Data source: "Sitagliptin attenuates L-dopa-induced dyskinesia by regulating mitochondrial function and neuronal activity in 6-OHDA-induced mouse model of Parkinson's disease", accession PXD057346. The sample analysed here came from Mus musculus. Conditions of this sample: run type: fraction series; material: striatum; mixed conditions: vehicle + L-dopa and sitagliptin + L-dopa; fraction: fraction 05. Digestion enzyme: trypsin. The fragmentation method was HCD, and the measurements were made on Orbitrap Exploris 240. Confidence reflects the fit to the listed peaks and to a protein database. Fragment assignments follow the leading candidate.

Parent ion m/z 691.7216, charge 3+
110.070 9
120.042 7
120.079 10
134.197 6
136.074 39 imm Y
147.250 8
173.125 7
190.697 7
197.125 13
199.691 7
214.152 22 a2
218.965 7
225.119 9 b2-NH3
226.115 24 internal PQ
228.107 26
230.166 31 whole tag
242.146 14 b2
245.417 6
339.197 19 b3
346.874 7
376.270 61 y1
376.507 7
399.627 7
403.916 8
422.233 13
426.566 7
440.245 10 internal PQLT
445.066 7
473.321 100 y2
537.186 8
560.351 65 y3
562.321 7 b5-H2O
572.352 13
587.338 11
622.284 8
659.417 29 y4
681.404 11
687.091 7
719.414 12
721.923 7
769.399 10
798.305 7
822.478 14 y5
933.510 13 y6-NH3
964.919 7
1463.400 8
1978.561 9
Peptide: QLPQLTSLELQYVSPK(tmt)
How sure: 99%
Chemical formula: C92[13C]4H158N21[15N]O28
Share of listed intensity explained: 61%
Bonds covered: 7 of 15
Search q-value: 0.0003
Protein: Serine/threonine-protein kinase mTOR (Mtor, Q9JLN9)
Protein positions: 2114-2129
Stretches of unproven order: Q1-L2, Q4-Q11